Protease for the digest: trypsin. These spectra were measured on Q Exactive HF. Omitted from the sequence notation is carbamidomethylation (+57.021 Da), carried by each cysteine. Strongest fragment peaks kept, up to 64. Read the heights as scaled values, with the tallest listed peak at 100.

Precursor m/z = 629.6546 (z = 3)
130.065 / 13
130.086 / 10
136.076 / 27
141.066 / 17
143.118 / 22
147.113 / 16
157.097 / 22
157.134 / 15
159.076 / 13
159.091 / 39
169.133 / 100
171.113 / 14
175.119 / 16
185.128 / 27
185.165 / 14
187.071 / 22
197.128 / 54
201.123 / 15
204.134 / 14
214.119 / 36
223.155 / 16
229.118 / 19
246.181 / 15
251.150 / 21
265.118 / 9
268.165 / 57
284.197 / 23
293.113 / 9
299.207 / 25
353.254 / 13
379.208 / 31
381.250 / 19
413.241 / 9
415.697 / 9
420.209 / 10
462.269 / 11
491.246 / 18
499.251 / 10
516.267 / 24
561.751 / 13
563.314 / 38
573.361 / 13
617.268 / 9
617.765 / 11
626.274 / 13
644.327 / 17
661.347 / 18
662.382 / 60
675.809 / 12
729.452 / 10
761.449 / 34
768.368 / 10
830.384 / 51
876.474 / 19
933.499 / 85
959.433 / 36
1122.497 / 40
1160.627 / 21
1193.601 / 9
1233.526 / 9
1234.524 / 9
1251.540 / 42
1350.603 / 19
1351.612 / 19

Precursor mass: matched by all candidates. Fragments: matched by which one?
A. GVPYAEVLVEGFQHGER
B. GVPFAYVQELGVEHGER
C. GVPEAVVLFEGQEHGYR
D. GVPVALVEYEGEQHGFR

(D)

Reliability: 0.90
Annotated peaks:
175.119 y1
379.208 y3
516.267 y4
644.327 y5
830.384 y7
415.697 y7²⁺
959.433 y8
1122.497 y9
561.751 y9²⁺
1251.540 y10
626.274 y10²⁺
1350.603 y11
675.809 y11²⁺
157.097 b2
1233.526 y10-H2O
1234.524 y10-NH3
617.268 y10-H2O²⁺
617.765 y10-NH3²⁺
268.165 PVA internal
284.197 VAL internal
381.250 PVAL internal
413.241 ALVE internal
136.076 imm(Y)
1351.612 y11 iso1